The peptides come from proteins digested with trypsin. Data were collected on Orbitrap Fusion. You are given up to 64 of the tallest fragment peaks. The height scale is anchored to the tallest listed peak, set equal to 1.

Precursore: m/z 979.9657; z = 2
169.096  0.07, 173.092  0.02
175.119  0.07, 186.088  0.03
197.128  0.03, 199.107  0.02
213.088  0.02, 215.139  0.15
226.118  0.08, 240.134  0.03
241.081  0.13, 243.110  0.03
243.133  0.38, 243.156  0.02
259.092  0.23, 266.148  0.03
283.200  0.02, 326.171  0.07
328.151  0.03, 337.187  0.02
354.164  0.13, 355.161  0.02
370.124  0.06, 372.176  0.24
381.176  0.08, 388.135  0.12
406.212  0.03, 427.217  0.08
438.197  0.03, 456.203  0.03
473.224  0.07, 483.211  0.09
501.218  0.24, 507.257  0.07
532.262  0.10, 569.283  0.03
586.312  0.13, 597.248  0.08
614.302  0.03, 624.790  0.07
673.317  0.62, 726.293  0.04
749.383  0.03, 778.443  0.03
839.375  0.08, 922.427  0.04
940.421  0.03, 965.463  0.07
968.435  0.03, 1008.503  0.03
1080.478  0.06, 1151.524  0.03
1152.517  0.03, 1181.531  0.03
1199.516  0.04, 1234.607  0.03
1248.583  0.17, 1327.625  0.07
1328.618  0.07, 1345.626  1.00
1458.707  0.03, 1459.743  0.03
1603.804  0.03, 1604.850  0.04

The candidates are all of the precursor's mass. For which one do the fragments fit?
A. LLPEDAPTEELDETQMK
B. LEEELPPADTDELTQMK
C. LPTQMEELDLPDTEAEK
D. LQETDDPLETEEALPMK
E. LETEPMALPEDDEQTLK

B, sequence LEEELPPADTDELTQMK. Ion types: b and y; matched: 2 for A, 15 for B, 0 for C, 0 for D and 2 for E.

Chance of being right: 99%
Fragment matches: 1345.626 y12+, 673.317 y12++, 243.133 b2+, 372.176 b3+, 501.218 b4+, 259.092 internal EE, 1248.583 y11+, 215.139 a2+, 241.081 internal EE-H2O, 354.164 b3-H2O+, 388.135 internal EEE, 483.211 b4-H2O+, 597.248 internal PPADTD, 381.176 internal PPAD, 1328.618 y12-H2O+ isotope, 624.790 y11++, 473.224 a4+, 965.463 y8+, 507.257 y4+, 169.096 internal PA, 1327.625 y12-H2O+, 1080.478 y9+, 370.124 internal EEE-H2O, 266.148 internal PPA, 614.302 b5+, 749.383 y6+, 1152.517 y10+ isotope, 1458.707 y13+, 1151.524 y10+, 406.212 y3+